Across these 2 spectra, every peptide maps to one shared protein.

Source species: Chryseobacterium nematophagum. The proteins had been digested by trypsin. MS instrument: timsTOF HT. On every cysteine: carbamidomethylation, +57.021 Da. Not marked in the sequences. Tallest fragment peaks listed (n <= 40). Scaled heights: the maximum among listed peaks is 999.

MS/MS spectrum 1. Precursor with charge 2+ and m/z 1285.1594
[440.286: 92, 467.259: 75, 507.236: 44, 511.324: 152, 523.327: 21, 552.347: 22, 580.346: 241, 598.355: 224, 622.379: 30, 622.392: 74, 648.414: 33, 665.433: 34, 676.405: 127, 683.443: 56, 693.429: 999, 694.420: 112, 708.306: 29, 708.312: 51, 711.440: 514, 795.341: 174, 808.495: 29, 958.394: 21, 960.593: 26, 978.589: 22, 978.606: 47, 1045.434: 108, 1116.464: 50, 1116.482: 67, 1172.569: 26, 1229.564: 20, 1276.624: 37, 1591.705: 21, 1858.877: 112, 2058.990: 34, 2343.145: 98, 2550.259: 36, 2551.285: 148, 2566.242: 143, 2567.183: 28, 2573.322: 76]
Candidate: IINVASIPGLSFQLASYSSNNSMR
Chance of being right: 0.99
Assignments: 440.286 is b4, 507.236 is y4, 511.324 is b5, 580.346 is b6-H2O, 598.355 is b6, 683.443 is a7, 693.429 is b7-H2O, 694.420 is b7-NH3, 708.312 is y6, 711.440 is b7, 795.341 is y7, 808.495 is b8, 958.394 is y8, 960.593 is b10-H2O, 978.606 is b10, 1045.434 is y9, 1116.482 is y10, 1229.564 is y11, 1591.705 is y14, 1858.877 is y17, 2058.990 is y19, 2343.145 is y22

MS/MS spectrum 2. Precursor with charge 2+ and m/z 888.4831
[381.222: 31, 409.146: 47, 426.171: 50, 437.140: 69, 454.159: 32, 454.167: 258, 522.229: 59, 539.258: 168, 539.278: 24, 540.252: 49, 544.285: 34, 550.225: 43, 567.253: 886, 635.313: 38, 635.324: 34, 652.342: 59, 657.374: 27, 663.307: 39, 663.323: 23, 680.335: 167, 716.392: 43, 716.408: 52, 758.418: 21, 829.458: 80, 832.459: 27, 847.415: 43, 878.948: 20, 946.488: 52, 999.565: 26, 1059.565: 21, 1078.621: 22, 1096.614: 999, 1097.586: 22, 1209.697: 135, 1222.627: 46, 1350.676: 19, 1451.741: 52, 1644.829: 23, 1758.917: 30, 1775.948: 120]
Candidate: [Gln->pyro-Glu]-QNNNLIPGIATLYPHK
Chance of being right: 0.99
Assignments: 381.222 is y3, 426.171 is a4, 437.140 is b4-NH3, 454.167 is b4, 539.258 is a5, 544.285 is y4, 550.225 is b5-NH3, 567.253 is b5, 652.342 is a6, 657.374 is y5, 663.307 is b6-NH3, 680.335 is b6, 758.418 is y6, 829.458 is y7, 999.565 is y9, 1078.621 is y10-H2O, 1096.614 is y10, 1209.697 is y11, 1775.948 is p
Probable second peptide in the scan: NLVTGAYLVNITDEAGK (2+, m/z 889.47): 832.459 is b8, 847.415 is y8, 946.488 is y9, 1059.565 is y10, 1222.627 is y11, 1451.741 is y14

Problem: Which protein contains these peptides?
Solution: T9SS C-terminal target domain-containing protein (D1632_04235, A0A3M7LEM2).

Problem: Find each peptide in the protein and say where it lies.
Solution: IINVASIPGLSFQLASYSSNNSMR (88-111), QNNNLIPGIATLYPHK (186-201).

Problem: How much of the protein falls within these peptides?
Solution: Coverage 12% (40/322 residues).